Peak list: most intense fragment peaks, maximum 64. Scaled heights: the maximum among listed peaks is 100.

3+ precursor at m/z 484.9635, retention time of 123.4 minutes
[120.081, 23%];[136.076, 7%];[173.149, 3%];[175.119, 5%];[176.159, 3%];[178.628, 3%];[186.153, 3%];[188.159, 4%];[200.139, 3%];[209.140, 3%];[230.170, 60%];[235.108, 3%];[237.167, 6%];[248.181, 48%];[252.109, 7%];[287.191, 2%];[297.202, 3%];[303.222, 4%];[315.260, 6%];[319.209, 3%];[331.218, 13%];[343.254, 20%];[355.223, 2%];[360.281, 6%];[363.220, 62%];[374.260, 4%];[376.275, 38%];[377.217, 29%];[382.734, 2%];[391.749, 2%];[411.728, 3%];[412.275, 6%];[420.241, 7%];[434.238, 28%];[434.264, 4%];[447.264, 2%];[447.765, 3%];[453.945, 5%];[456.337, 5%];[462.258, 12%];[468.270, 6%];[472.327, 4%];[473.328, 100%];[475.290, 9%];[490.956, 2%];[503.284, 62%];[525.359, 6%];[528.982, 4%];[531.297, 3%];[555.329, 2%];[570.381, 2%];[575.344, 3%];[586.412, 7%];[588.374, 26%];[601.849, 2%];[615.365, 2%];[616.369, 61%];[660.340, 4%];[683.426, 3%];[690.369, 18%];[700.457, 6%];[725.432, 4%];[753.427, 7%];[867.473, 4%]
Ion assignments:
| m/z | ion |
|---|---|
| 473.328 | y2 |
| 503.284 | b2 |
| 616.369 | b3 |
| 230.170 | tag ion |
| 376.275 | y1 |
| 377.217 | b4^2+ |
| 434.238 | b5^2+ |
| 588.374 | a3 |
| 343.254 | b1 |
| 475.290 | a2 |
| 252.109 | internal HN |
| 753.427 | b4 |
| 586.412 | y3 |
| 237.167 | y2^2+ |
| 700.457 | y4 |
| 315.260 | a1 |
| 867.473 | b5 |
| 725.432 | a4 |
| 683.426 | y4-NH3 |
ID: [+229.1629]-LC[+57.0215]LHNLPK[+229.1629]
Est. probability: 99%
Runners-up: none found
Modified residues: a TMT 6/10/11-plex tag on the N-terminus, carbamidomethylation on C2 and a TMT 6/10/11-plex tag on K8
Monoisotopic mass: 1451.8688 Da
Explained intensity: 60%
Source protein: RNA-binding protein 28 (RBM28, Q9NW13)
Residues: 489-496
Measured neutral mass: 1451.869 Da

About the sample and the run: The specimen is from Homo sapiens. Sample details: material: lung tissue; clinical group: never-smoker lung adenocarcinoma without EGFR or ALK alteration; extract: tryptic peptides, high-pH reversed-phase fraction, global proteome; fraction: 24. Digestion: trypsin. MS instrument: Q Exactive | fragmentation: HCD.